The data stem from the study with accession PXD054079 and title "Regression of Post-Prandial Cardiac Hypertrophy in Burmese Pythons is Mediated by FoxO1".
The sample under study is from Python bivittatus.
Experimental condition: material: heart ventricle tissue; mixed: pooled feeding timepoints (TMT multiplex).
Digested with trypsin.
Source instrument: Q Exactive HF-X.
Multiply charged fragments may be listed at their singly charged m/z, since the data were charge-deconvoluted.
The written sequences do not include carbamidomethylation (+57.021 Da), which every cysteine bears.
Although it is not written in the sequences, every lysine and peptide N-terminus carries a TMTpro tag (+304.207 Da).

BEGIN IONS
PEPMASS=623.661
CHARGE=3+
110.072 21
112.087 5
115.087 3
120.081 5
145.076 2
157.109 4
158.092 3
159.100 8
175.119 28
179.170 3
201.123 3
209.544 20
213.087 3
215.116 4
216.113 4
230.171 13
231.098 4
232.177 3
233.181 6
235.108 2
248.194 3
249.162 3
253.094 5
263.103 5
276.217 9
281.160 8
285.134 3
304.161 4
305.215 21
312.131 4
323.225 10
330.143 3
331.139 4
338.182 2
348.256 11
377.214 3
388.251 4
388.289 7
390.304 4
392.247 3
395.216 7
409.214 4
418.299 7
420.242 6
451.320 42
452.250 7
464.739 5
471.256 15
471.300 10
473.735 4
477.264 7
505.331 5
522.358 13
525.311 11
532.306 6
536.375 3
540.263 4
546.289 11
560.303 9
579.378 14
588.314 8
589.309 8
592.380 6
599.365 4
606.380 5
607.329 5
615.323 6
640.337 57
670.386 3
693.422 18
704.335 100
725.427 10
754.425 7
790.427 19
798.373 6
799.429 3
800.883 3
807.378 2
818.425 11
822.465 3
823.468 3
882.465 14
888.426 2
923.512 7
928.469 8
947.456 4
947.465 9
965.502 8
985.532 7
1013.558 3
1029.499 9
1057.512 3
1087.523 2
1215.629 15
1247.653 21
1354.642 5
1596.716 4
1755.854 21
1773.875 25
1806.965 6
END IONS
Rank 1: M(ox)HDIETENQK
Certainty: 99%
Mods: oxidation on M1
Elemental formula: C66[13C]14H131N17[15N]4O27S
Bonds covered: 9 of 9
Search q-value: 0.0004
Protein match: Homeobox protein cut-like (CUX1, A0A9F2NPE1)
Residues: 119-128
Protein's organism: Python bivittatus
Order not fixed by the main ion series: none
Fragment matches:
mz,ion
110.07,H immonium
305.22,whole tag
409.21,b4²⁺
451.32,y1
452.25,b1
473.74,b5²⁺
525.31,b2-CH4SO
579.38,y2
589.31,b2
640.34,b3-CH4SO
693.42,y3
704.34,b3
822.47,y4
823.47,y4 M+1
882.47,b5-CH4SO
923.51,y5
1029.50,b6-H2O